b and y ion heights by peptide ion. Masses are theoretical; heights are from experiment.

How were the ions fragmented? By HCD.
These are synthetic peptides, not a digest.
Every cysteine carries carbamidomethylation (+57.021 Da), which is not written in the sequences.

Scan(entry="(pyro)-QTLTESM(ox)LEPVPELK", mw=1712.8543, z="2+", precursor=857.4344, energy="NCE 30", peakList=[(147.113, 11, "y1"), (213.087, 7, "b2"), (260.197, 17, "y2"), (326.171, 5, "b3"), (427.219, 18, "b4"), (486.292, 100, "y4"), (556.261, 14, "b5"), (643.293, 6, "b6"), (682.413, 48, "y6"), (790.329, 3, "b7"), (811.456, 13, "y7"), (903.413, 6, "b8"), (924.540, 14, "y8"), (1158.608, 18, "y10"), (1287.650, 5, "y11"), (1454.672, 2, "b13")])

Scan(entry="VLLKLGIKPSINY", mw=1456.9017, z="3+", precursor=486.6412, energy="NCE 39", peakList=[(182.081, 100, "y1"), (213.160, 99, "b2"), (296.124, 14, "y2"), (326.244, 11, "b3"), (454.339, 5, "b4"), (481.842, 1, "b9²⁺"), (567.423, 13, "b5"), (593.293, 10, "y5"), (624.444, 11, "b6"), (721.388, 5, "y6"), (737.528, 9, "b7"), (865.623, 2, "b8"), (891.493, 3, "y8"), (1004.578, 3, "y9")])

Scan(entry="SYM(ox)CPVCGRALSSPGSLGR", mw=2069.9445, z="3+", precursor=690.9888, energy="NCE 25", peakList=[(175.119, 2, "y1"), (251.103, 5, "b2"), (293.669, 3, "y6²⁺"), (337.185, 1, "y7²⁺"), (398.138, 8, "b3"), (558.169, 4, "b4"), (564.225, 2, "b9²⁺"), (579.323, 7, "y12²⁺"), (586.331, 6, "y6"), (599.744, 3, "b10²⁺"), (656.286, 3, "b11²⁺"), (659.338, 12, "y13²⁺"), (673.363, 3, "y7"), (699.802, 2, "b12²⁺"), (708.872, 3, "y14²⁺"), (743.318, 1, "b13²⁺"), (757.399, 100, "y15²⁺"), (760.395, 9, "y8"), (837.414, 75, "y16²⁺"), (873.479, 1, "y9"), (910.932, 38, "y17²⁺"), (914.320, 1, "b7")])

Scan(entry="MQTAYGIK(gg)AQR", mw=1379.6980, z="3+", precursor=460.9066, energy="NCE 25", peakList=[(175.119, 11, "y1"), (260.106, 35, "b2"), (303.178, 17, "y2"), (308.680, 43, "y4²⁺"), (361.154, 8, "b3"), (365.222, 14, "y5²⁺"), (374.215, 66, "y3"), (393.733, 15, "y6²⁺"), (432.191, 5, "b4"), (475.264, 46, "y7²⁺"), (510.783, 11, "y8²⁺"), (561.307, 52, "y9²⁺"), (595.254, 2, "b5"), (616.353, 100, "y4"), (625.336, 18, "y10²⁺"), (652.276, 16, "b6"), (729.437, 10, "y5"), (765.360, 7, "b7"), (786.458, 37, "y6"), (949.521, 16, "y7"), (1020.559, 5, "y8")])

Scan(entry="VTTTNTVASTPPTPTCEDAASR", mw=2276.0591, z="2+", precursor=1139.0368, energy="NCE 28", peakList=[(262.151, 1, "y2"), (404.225, 5, "y4"), (517.262, 1, "b5"), (519.252, 3, "y5"), (618.309, 4, "b6"), (651.293, 11, "y12²⁺"), (717.378, 3, "b7"), (788.415, 3, "b8"), (1006.426, 11, "y9"), (1107.474, 1, "y10"), (1204.526, 7, "y11"), (1301.579, 100, "y12"), (1402.627, 11, "y13"), (1489.659, 14, "y14"), (1560.696, 20, "y15"), (1659.764, 5, "y16"), (1760.812, 2, "y17")])